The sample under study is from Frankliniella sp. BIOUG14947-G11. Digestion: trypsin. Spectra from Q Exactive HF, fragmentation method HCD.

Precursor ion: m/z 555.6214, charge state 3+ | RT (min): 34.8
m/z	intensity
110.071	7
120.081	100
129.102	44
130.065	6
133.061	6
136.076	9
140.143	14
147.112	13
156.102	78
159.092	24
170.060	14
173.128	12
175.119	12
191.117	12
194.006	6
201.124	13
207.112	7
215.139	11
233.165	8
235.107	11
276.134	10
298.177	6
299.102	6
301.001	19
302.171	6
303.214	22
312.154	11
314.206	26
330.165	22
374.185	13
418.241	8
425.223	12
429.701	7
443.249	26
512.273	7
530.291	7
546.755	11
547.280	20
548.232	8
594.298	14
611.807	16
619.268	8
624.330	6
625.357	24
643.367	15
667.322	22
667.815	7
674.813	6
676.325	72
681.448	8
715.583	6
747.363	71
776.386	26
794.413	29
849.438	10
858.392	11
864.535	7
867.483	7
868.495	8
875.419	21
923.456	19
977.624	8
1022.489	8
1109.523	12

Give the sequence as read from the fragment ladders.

Neutral mass 1663.842 Da (precursor m/z 555.6214, 3+).

Here is the y series, read from the C-terminus and starting from water plus a proton (19.018):
y1 147.112: +128.094 = K
y2 303.214: +156.102 = R
y3 418.241: +115.027 = D
y4 547.280: +129.039 = E
y5 676.325: +129.045 = E
y6 747.363: +71.038 = A
y7 875.419: +128.056 = Q
y8 1022.489: +147.070 = F
y9 1109.523: +87.034 = S
Last y ion to MH+: 555.33 = an open gap

b series (read from the N-terminus; start 1.007, a proton):
b? 314.206: +313.199 = an open gap
b? 443.249: +129.043 = E
b? 643.367: +200.118 = a gap that could be L/I + S, or T + V

Across the two ladders, b 443.249 to the complement of y 1109.523: 113.08 = L/I

Sequence with mass gaps: [313.199]ELSFQAEEDRK. L stands for leucine or isoleucine, which have the same mass.

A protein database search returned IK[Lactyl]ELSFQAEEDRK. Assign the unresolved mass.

313.199 Da is IK[Lactyl], whose residues add up to 313.200.
The whole peptide comes to 1663.842 Da, against 1663.842 measured.

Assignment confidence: high, 90%
Interpreted peaks:
m/z 147.11: y1
m/z 303.21: y2
m/z 418.24: y3
m/z 547.28: y4
m/z 676.33: y5
m/z 747.36: y6
m/z 374.19: y6^2+
m/z 875.42: y7
m/z 1022.49: y8
m/z 1109.52: y9
m/z 611.81: y10^2+
m/z 776.39: y12^2+
m/z 314.21: b2
m/z 443.25: b3
m/z 643.37: b5
m/z 129.10: y1-H2O
m/z 858.39: y7-NH3
m/z 429.70: y7-NH3^2+
m/z 546.76: y9-NH3^2+
m/z 667.32: y11-H2O^2+
m/z 667.82: y11-NH3^2+
m/z 625.36: b5-H2O
m/z 173.13: internal-LS-CO
m/z 201.12: internal-LS
m/z 207.11: internal-SF-CO
m/z 235.11: internal-SF
m/z 276.13: internal-FQ
m/z 302.17: internal-K[Lactyl]E-CO
m/z 312.15: internal-K[Lactyl]E-H2O
m/z 330.17: internal-K[Lactyl]E
m/z 120.08: immonium F